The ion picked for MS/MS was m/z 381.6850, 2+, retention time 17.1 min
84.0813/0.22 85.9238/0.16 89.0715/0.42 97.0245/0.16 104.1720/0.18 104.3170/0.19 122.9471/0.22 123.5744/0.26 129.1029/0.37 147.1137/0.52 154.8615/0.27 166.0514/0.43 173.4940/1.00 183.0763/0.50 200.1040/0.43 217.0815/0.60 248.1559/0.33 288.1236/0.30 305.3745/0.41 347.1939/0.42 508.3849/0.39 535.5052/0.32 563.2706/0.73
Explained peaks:
- 563.2706: y5+
- 147.1137: y1+
- 183.0763: b2-NH3+
- 200.1040: b2+
- 347.1939: y3+
- 129.1029: y1-H2O+
- 84.0813: immonium K-NH3
Best hit: AQSEAEK
Confidence in the match: 0.80
Competing matches: none
Measured neutral mass: 761.355 Da

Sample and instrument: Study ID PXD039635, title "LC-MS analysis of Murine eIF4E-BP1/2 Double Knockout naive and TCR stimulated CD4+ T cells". Sample source (organism): Mus musculus. Recorded for this sample: material: CD4+ T cells. Digested with trypsin. Source instrument: Orbitrap Fusion.